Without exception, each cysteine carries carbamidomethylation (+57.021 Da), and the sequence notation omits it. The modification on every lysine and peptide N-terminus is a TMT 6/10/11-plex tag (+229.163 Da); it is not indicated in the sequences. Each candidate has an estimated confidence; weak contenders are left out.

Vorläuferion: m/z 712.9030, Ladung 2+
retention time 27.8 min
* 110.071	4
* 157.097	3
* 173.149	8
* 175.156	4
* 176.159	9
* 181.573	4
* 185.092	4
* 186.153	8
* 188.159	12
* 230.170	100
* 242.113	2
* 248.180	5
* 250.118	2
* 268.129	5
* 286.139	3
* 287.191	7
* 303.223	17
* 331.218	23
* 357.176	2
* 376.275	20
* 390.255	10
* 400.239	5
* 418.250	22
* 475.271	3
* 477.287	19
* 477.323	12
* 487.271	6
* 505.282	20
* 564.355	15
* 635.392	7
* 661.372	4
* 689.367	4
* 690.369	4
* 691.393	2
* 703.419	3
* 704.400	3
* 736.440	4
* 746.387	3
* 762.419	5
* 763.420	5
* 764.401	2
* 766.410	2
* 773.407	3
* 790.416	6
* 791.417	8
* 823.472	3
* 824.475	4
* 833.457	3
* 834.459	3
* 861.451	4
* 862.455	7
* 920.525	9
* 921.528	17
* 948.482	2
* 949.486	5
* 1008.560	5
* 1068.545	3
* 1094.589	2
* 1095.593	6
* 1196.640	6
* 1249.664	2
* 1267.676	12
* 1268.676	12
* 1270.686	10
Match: TSSPSTASTK
Chance of being right: 99%
Alternatives: none close
Mods: only the fixed ones; Share of listed intensity explained: 63%; Bonds covered: 9 of 9; Source protein: Adenomatous polyposis coli protein (Apc, Q61315); Protein positions: 2348-2357; Observed mass: 1423.791 Da
What each peak is:
* 110.071	4 [n/a]
* 157.097	3 [internal SP-CO]
* 173.149	8 [n/a]
* 175.156	4 [n/a]
* 176.159	9 [n/a]
* 181.573	4 [n/a]
* 185.092	4 [internal SP]
* 186.153	8 [n/a]
* 188.159	12 [n/a]
* 230.170	100 [intact tag]
* 242.113	2 [n/a]
* 248.180	5 [n/a]
* 250.118	2 [n/a]
* 268.129	5 [internal PST-H2O]
* 286.139	3 [internal PST]
* 287.191	7 [n/a]
* 303.223	17 [a1]
* 331.218	23 [b1]
* 357.176	2 [internal PSTA]
* 376.275	20 [y1]
* 390.255	10 [a2]
* 400.239	5 [b2-H2O]
* 418.250	22 [b2]
* 475.271	3 [n/a]
* 477.287	19 [a3]
* 477.323	12 [y2]
* 487.271	6 [b3-H2O]
* 505.282	20 [b3]
* 564.355	15 [y3]
* 635.392	7 [y4]
* 661.372	4 [a5]
* 689.367	4 [b5]
* 690.369	4 [n/a]
* 691.393	2 [n/a]
* 703.419	3 [n/a]
* 704.400	3 [n/a]
* 736.440	4 [y5]
* 746.387	3 [n/a]
* 762.419	5 [a6]
* 763.420	5 [n/a]
* 764.401	2 [n/a]
* 766.410	2 [n/a]
* 773.407	3 [n/a]
* 790.416	6 [b6]
* 791.417	8 [n/a]
* 823.472	3 [y6]
* 824.475	4 [n/a]
* 833.457	3 [a7]
* 834.459	3 [n/a]
* 861.451	4 [b7]
* 862.455	7 [n/a]
* 920.525	9 [y7]
* 921.528	17 [n/a]
* 948.482	2 [b8]
* 949.486	5 [n/a]
* 1008.560	5 [n/a]
* 1068.545	3 [n/a]
* 1094.589	2 [y9]
* 1095.593	6 [n/a]
* 1196.640	6 [n/a]
* 1249.664	2 [n/a]
* 1267.676	12 [n/a]
* 1268.676	12 [n/a]
* 1270.686	10 [n/a]

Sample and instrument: Species of origin: Mus musculus. Conditions of this sample: strain: C57BL/6J background; material: hippocampus; time: postnatal day 20; extract: total proteome (phospho-enrichment flow-through), high-pH reversed-phase fraction; tmt mix: 5 control and 5 Ndr1/2 double knockout hippocampi; fraction: high-pH fraction 4. Digestion of the proteins employed trypsin. Measured on Orbitrap Eclipse (HCD).